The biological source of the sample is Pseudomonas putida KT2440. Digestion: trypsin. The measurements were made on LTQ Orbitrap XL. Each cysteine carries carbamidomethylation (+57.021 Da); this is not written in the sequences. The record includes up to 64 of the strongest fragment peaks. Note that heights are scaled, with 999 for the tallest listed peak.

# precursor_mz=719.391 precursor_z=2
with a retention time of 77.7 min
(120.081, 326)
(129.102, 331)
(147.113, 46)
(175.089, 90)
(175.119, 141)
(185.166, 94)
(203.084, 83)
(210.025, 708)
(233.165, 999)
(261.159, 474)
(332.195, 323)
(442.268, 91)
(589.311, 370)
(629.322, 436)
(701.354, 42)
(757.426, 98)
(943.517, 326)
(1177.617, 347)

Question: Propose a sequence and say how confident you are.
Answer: FIAYSVKPEQQK
Match confidence: firm, 99%

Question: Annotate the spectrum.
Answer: 120.081 = imm. F | 129.102 = y(1)-H2O+ | 147.113 = y(1)+ | 233.165 = a(2)+ | 261.159 = b(2)+ | 332.195 = b(3)+ | 589.311 = y(10)++ | 629.322 = y(5)+ | 943.517 = y(8)+ | 1177.617 = y(10)+

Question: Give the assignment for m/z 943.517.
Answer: The annotation at m/z 943.517 is y(8)+, which stands for the last 8 residues (SVKPEQQK), charge 1+.

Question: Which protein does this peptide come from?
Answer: Polyamine ABC transporter, periplasmic polyamine-binding protein (PP_0412, Q88QS6), residues 270 to 281.

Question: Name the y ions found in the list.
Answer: y1, y5, y8 and y10.

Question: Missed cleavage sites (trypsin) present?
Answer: None were missed.